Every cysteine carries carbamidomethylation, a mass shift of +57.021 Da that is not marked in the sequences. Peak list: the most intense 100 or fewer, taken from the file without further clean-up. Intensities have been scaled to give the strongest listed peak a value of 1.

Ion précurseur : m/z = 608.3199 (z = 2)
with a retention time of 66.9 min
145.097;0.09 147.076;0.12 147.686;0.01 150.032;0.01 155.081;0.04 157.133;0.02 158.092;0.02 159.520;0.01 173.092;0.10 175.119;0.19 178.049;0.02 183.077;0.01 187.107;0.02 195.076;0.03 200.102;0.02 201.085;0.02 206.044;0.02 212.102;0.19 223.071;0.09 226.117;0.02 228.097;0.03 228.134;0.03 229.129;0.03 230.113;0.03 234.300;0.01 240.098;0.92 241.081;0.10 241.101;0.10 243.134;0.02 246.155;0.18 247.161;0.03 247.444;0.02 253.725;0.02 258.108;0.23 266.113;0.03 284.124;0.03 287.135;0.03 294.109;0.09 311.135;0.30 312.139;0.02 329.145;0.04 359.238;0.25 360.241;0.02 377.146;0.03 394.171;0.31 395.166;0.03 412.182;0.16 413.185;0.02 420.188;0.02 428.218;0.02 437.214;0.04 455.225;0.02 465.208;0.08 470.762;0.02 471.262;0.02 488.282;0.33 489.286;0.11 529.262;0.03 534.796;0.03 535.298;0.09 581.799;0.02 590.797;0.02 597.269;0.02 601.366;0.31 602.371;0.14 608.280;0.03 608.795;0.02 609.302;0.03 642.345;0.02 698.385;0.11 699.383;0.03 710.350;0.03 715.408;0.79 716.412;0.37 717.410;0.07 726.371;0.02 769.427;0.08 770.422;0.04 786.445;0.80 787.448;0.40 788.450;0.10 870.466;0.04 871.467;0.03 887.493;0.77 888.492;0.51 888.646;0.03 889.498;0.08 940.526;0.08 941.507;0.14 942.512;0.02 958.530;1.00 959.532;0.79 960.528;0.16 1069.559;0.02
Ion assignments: 958.530 [y9] | 240.098 [b2-H2O] | 786.445 [y7] | 959.532 [y9 13C] | 715.408 [y6] | 887.493 [y8] | 888.492 [y8 13C] | 787.448 [y7 13C] | 716.412 [y6 13C] | 488.282 [y4] | 601.366 [y5] | 311.135 [b3-H2O] | 359.238 [y3] | 258.108 [b2] | 175.119 [y1] | 246.155 [y2] | 960.528 [y9 13C2] | 412.182 [b4-H2O] | 602.371 [y5 13C] | 941.507 [y9-NH3] | 489.286 [y4 13C] | 698.385 [y6-NH3] | 241.101 [b2-H2O 13C] | 788.450 [y7 13C2] | 173.092 [int. AT] | 241.081 [b2-NH3] | 145.097 [int. AT-CO] | 940.526 [y9-H2O] | 889.498 [y8 13C2] | 717.410 [y6 13C2] | 870.466 [y8-NH3] | 155.081 [int. AT-H2O] | 329.145 [b3] | 699.383 [y6-NH3 13C] | 871.467 [y8-NH3 13C] | 230.113 [a2] | 287.135 [int. TAN] | 229.129 [y2-NH3] | 228.134 [int. NL] | 534.796 [y10-H2O++] | 247.161 [y2 13C] | 710.350 [b7-H2O] | 942.512 [y9-NH3 13C] | 1069.559 [y10-NH3] | 413.185 [b4-H2O 13C] | 158.092 [y1-NH3] | 470.762 [y9-H2O++] | 312.139 [b3-H2O 13C] | 471.262 [y9-H2O++ 13C] | 360.241 [y3 13C] | 200.102 [int. QA] | 243.134 [int. LE]
Top candidate: EQATANLEIAR
Assignment confidence: 0.99
Molecular formula: C50H86N16O19
Theoretical neutral mass: 1214.6255 Da
Explained intensity: 85%
Backbone bonds with an ion: 9 of 10
Protein's organism: Bdellovibrio bacteriovorus
Measured neutral mass: 1214.625 Da

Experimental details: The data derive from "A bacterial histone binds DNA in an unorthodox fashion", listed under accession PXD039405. The sample: organism: Bdellovibrio bacteriovorus; material: cells; extract: whole cell extract; method: Q Exactive, HCD, 120 min gradient. The proteins were cleaved with trypsin. Fragmentation: HCD.